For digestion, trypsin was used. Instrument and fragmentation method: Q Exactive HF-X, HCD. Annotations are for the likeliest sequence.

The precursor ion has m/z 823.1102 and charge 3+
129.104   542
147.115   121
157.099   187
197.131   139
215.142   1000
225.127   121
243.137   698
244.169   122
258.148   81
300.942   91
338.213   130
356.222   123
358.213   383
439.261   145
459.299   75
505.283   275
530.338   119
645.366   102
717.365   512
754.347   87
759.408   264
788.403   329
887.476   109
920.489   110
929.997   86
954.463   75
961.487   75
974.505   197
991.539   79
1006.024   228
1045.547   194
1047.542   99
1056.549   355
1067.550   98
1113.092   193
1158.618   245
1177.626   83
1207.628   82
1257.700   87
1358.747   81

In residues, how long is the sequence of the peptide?
It contains 23 residues.

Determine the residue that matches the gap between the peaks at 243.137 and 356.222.
The interval measures 113.085 and matches leucine or isoleucine (L/I), residue mass 113.084.

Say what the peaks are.
ion	m/z
y1-H2O+	129.104
y1+	147.115
a2+	215.142
b2-H2O+	225.127
b2+	243.137
ASV internal	258.148
b3-H2O+	338.213
b3+	356.222
y3+	358.213
b4-H2O+	439.261
y4+	505.283
y6+	717.365
y7+	788.403
y8+	887.476
y9+	974.505
y19++	1006.024
y10+	1045.547
y20-H2O++	1047.542
y20++	1056.549
y21++	1113.092
y12+	1257.700
y13+	1358.747

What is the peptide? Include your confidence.
#1 EIITGDTEIHTVLASVAPDFPNK (0.99)

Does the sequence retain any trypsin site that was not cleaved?
It has none.

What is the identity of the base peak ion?
At m/z 215.142 the ion is a2+, which denotes the first 2 residues (EI), charge 1+, minus CO.

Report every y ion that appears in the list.
y1, y3, y4, y6, y7, y8, y9, y10, y12, y13, y19, y20 and y21.

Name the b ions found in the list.
b2 and b3.